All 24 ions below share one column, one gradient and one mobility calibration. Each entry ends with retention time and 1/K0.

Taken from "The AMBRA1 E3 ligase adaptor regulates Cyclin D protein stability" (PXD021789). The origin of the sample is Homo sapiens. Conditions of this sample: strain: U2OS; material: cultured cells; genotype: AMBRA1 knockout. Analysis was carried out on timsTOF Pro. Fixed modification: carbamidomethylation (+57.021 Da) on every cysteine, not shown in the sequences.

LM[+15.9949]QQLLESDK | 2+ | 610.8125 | 11.1 min | 0.952
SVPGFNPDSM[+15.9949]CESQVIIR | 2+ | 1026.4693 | 20.9 min | 1.193
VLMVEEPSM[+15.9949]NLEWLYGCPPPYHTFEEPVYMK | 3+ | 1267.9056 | 34.2 min | 1.155
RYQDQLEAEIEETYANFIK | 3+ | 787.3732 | 34.0 min | 1.042
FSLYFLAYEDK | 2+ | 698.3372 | 29.5 min | 1.010
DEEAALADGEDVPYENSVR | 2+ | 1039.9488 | 18.8 min | 1.185
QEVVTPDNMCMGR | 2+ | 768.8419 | 9.8 min | 1.024
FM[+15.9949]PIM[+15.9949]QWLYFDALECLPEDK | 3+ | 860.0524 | 37.3 min | 1.049
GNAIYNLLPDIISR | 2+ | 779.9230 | 32.3 min | 1.022
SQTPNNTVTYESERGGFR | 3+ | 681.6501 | 12.6 min | 0.891
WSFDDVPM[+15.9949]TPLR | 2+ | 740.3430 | 24.2 min | 1.012
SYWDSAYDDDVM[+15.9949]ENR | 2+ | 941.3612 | 17.4 min | 1.109
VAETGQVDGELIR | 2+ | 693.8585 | 20.4 min | 0.988
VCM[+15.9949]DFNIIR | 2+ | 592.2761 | 18.0 min | 0.911
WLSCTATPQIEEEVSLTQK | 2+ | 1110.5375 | 24.1 min | 1.245
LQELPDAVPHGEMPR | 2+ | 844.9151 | 17.7 min | 1.086
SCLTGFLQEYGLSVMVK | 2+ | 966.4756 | 34.2 min | 1.190
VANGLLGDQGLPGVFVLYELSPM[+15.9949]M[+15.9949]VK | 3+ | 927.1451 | 39.0 min | 1.155
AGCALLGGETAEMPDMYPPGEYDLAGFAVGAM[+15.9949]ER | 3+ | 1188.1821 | 33.3 min | 1.194
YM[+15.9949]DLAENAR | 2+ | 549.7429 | 7.1 min | 0.877
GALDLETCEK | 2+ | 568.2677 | 6.2 min | 0.886
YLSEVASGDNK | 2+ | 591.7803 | 7.5 min | 0.906
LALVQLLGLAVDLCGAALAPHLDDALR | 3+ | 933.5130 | 46.9 min | 1.059
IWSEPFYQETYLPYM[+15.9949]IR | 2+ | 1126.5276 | 30.4 min | 1.246